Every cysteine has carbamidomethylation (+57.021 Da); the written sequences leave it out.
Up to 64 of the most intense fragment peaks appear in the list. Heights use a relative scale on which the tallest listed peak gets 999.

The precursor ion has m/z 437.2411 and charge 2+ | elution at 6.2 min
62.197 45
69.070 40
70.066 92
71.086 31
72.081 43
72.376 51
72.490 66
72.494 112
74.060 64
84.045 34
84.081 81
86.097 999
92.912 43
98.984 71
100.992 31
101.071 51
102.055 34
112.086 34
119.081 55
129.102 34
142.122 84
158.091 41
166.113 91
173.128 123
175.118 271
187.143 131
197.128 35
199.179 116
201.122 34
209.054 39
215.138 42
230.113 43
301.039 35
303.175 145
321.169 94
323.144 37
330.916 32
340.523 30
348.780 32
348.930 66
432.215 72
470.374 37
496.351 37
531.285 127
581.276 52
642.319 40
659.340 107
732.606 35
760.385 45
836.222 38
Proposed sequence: ITQVEQR
Confidence in the match: secure
Molecular formula: C36H64N12O13; Theoretical neutral mass: 872.4716 Da; Mass error: -4.5 ppm; Intensity explained: 59%; Bonds covered: 6 of 6; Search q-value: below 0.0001; Protein match: Cell shape-determining protein MreB (mreB, A0A0K2G8L5); Taxon: Nitrospira moscoviensis; Residues the ladder does not order: none
Peaks accounted for: imm V 72.08, imm T 74.06, imm E-H2O 84.05, imm L/I 86.10, imm Q 101.07, imm E 102.06, imm R-NH3 112.09, y(1)-NH3 158.09, y(1) 175.12, a(2) 187.14, b(2)-H2O 197.13, b(2) 215.14, int. TQ 230.11, y(2) 303.18, y(5)-H2O²⁺ 321.17, y(3) 432.22, y(4) 531.29, y(5)-NH3 642.32, y(5) 659.34, y(6) 760.39

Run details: In terms of species, the sample is from Nitrospira moscoviensis. Experimental condition: run type: fraction series; strain: M-1; genome: NZ_CP011801.1; material: cells; medium: NOB mineral salts medium with nitrite; setting: membrane bioreactor, steady state; extract: soluble protein fraction, high pH reversed-phase fractionated; fraction: high pH fraction 8. The peptides result from digestion with trypsin. Source instrument: Q Exactive.